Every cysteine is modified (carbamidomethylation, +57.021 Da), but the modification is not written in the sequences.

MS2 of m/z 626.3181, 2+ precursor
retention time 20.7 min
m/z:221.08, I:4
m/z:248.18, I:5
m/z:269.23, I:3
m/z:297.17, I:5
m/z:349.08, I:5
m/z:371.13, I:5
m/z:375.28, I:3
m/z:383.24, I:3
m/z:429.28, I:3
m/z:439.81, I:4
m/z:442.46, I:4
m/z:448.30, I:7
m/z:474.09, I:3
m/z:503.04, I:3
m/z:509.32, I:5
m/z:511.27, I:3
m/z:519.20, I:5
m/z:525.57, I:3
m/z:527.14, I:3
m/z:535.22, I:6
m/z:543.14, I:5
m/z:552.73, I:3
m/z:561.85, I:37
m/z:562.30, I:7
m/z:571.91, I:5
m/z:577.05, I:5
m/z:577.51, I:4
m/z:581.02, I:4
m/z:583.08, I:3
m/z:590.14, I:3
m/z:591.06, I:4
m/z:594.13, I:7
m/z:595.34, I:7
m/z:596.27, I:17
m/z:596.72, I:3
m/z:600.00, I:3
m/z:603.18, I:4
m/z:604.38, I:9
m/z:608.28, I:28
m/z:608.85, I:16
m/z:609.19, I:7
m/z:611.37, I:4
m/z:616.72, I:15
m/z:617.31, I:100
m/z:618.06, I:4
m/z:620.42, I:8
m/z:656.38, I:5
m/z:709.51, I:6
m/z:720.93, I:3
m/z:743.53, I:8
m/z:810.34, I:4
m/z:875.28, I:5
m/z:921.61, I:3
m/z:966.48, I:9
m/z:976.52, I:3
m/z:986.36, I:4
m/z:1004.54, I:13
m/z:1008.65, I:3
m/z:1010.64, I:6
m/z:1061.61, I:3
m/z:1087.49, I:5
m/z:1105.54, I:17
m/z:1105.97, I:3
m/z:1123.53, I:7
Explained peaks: 248.18 (y(2)) | 269.23 (b(2)-NH3) | 509.32 (y(4)) | 561.85 (y(10)++) | 596.27 (y(5)) | 617.31 (parent-H2O++) | 656.38 (b(6)) | 743.53 (b(7)) | 810.34 (y(7)) | 966.48 (y(9)) | 976.52 (a(9)) | 1004.54 (b(9)) | 1087.49 (b(10)-H2O) | 1105.54 (b(10))
Assignment: ERGVTISCTTK - secure
PTMs: only the fixed ones | Theoretical neutral mass: 1250.6289 Da | Matched intensity: 46% | Cleavages seen: 7 of 10 | Organism: Prymnesium parvum | Order taken from the database: G3-V4, T5-I6, C8-T9

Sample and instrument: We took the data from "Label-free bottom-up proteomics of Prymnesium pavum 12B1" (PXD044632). Derived from Prymnesium parvum. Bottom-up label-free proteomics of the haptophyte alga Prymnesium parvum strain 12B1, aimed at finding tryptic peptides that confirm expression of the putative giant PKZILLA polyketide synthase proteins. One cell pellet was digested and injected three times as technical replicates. Sample details: strain: 12B1; material: lyophilized cell pellet; extract: tryptic peptides (urea/SDS lysate). Digestion protease: trypsin. Instrument = Orbitrap Fusion; fragmentation = CID. Fragment tolerance: 0.5 m/z.